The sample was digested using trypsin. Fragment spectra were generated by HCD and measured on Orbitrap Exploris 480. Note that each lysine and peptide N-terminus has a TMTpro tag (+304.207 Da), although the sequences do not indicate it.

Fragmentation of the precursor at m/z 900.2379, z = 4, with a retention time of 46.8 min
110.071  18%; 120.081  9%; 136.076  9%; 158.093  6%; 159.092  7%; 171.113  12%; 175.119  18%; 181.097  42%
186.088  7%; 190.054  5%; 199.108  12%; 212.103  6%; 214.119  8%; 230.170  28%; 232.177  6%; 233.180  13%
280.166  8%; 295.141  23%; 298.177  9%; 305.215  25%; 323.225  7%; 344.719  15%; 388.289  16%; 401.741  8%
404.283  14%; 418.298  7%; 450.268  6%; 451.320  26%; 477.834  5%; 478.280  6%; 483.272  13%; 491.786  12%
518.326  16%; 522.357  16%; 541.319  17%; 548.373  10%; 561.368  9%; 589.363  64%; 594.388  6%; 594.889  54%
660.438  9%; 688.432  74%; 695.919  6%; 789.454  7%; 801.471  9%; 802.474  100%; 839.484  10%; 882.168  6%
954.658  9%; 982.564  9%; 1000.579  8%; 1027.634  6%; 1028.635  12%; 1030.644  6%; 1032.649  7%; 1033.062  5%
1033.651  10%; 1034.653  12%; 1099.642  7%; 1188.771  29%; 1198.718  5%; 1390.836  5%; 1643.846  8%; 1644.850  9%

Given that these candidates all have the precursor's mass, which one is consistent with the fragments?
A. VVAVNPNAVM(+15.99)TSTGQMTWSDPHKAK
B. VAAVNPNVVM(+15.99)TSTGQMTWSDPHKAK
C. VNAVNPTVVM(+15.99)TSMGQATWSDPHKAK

Answer: C
Matched fragment ions of the b and y series: 10 for A, 10 for B and 18 for C.

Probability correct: 0.85
Also possible: VNAVNPTVVMTSM(+15.99)GQATWSDPHKAK [0.10]
Peak annotations, assuming the first: 451.320 [y1]; 522.357 [y2]; 954.658 [y3]; 477.834 [y3++]; 1188.771 [y5]; 594.889 [y5++]; 1390.836 [y7]; 695.919 [y7++]; 839.484 [y9++]; 1033.062 [y13++]; 404.283 [b1]; 518.326 [b2]; 589.363 [b3]; 688.432 [b4]; 802.474 [b5]; 1000.579 [b7]; 1099.642 [b8]; 1198.718 [b9]; 982.564 [b7-H2O]; 561.368 [a3]; 660.438 [a4]; 158.093 [int. NA-CO]; 171.113 [int. AV]; 181.097 [int. PT-H2O]; 186.088 [int. NA]; 199.108 [int. PT]; 212.103 [int. NP]; 214.119 [int. VN]; 280.166 [int. PTV-H2O]; 298.177 [int. PTV]; 110.071 [immonium H]; 159.092 [immonium W]; 305.215 [whole tag]